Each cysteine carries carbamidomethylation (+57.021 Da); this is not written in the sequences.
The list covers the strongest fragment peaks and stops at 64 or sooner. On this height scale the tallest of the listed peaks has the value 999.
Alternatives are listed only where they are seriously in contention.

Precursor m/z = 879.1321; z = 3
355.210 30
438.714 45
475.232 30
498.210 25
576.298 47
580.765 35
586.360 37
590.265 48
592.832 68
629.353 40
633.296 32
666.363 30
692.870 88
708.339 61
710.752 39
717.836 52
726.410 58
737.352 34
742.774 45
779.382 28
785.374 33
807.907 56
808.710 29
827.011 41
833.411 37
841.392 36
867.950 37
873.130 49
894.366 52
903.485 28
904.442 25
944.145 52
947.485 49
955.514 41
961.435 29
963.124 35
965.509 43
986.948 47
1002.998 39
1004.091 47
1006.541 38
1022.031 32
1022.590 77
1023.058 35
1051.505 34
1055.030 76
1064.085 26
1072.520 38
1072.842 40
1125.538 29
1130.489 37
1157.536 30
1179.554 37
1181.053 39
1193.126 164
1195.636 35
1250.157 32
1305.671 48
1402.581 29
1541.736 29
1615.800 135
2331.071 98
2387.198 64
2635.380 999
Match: HISCPLLILHAEDDPVVPFHLGR
Confidence: 90%
Mods: only the fixed ones; Elemental formula: C120H187N33O32S; Monoisotopic mass: 2634.3741 Da; Explained intensity: 43%; Bonds covered: 8 of 22; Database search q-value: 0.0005; Observed mass: 2634.374 Da; Order taken from the database: H1-I2, S3-C4, P5-L6, L7-H10, A11-E12, P15-V17, F19-R23
Labelled peaks:
355.210 30 n/a
438.714 45 n/a
475.232 30 n/a
498.210 25 b4
576.298 47 n/a
580.765 35 n/a
586.360 37 n/a
590.265 48 n/a
592.832 68 b10++
629.353 40 y5
633.296 32 n/a
666.363 30 n/a
692.870 88 b12++
708.339 61 b6
710.752 39 n/a
717.836 52 n/a
726.410 58 y6
737.352 34 n/a
742.774 45 n/a
779.382 28 n/a
785.374 33 n/a
807.907 56 b14++
808.710 29 n/a
827.011 41 n/a
833.411 37 n/a
841.392 36 n/a
867.950 37 n/a
873.130 49 parent-H2O+++
894.366 52 n/a
903.485 28 n/a
904.442 25 n/a
944.145 52 n/a
947.485 49 n/a
955.514 41 b17++
961.435 29 n/a
963.124 35 n/a
965.509 43 n/a
986.948 47 n/a
1002.998 39 n/a
1004.091 47 n/a
1006.541 38 n/a
1022.031 32 n/a
1022.590 77 n/a
1023.058 35 n/a
1051.505 34 n/a
1055.030 76 n/a
1064.085 26 n/a
1072.520 38 n/a
1072.842 40 n/a
1125.538 29 n/a
1130.489 37 n/a
1157.536 30 n/a
1179.554 37 n/a
1181.053 39 n/a
1193.126 164 y21++
1195.636 35 n/a
1250.157 32 n/a
1305.671 48 n/a
1402.581 29 n/a
1541.736 29 n/a
1615.800 135 n/a
2331.071 98 n/a
2387.198 64 n/a
2635.380 999 parent

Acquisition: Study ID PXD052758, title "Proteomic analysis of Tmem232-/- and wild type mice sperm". The sample material stems from Mus musculus. Sample conditions: material: sperm from caudal epididymis; time: 8 weeks old; multiplexed genotypes: Tmem232 knockout and wild type. Protease: trypsin. Tandem mass spectra were obtained on timsTOF Pro. Fragments with a clear isotope pattern were recalculated as singly charged ions.